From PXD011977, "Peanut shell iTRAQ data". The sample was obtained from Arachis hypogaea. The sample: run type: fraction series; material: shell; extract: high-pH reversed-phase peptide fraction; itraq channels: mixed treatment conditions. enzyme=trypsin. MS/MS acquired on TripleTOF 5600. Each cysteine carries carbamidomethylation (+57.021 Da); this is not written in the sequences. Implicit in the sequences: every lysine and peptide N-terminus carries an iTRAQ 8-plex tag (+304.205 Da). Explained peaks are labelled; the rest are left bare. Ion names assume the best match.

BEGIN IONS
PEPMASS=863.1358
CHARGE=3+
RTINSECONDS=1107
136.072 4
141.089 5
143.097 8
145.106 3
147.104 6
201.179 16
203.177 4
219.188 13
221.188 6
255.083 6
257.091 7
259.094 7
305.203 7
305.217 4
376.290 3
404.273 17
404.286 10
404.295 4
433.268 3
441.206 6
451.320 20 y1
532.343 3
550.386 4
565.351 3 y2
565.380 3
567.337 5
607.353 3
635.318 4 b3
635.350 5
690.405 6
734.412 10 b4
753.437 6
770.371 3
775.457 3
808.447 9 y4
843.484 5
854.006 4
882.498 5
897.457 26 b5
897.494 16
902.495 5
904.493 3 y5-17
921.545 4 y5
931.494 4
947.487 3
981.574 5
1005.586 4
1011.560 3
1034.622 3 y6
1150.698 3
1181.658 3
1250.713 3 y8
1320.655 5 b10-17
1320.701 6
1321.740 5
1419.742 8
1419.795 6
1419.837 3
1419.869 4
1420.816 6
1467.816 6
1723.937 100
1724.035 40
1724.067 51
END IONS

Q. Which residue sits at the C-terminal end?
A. Lysine, written K.

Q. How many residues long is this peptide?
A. It contains 18 residues.

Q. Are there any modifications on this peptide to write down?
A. No, there is none to report.

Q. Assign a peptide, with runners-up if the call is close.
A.
- SNEVYPSGAQSELLNENK [0.99]

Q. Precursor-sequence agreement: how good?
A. The expected m/z is 863.1202, making the error +18.1 ppm.